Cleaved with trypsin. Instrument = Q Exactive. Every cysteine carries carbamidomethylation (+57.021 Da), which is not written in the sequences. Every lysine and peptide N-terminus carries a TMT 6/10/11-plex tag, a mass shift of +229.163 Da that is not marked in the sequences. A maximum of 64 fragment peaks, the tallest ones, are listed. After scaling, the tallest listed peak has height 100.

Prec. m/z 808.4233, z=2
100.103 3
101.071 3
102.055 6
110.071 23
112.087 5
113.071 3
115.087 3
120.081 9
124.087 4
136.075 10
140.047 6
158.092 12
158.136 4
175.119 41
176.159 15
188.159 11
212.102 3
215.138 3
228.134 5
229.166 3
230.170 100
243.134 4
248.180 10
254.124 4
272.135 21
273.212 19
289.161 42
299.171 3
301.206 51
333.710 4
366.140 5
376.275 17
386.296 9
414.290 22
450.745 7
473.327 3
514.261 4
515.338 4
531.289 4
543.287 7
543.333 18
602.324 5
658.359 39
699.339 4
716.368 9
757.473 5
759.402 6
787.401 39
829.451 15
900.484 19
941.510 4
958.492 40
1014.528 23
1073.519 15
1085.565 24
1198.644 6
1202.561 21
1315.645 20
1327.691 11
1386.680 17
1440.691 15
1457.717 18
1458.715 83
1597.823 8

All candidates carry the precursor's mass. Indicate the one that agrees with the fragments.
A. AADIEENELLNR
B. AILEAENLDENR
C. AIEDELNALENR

Best fit: C

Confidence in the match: highly likely
Fragment matches:
imm E	102.055
imm R-NH3	112.087
y1-NH3	158.092
y1	175.119
int. IE-CO	215.138
int. LN	228.134
tag ion	230.170
int. IE	243.134
y2-NH3	272.135
a1	273.212
y2	289.161
int. LNA	299.171
b1	301.206
a2	386.296
b2	414.290
y4-NH3	514.261
a3	515.338
y4	531.289
b3	543.333
y5	602.324
b4	658.359
y6-NH3	699.339
y6	716.368
a5	759.402
b5	787.401
y7	829.451
b6	900.484
y8	958.492
b7	1014.528
y9	1073.519
b8	1085.565
b9	1198.644
y10	1202.561
y11	1315.645
b10	1327.691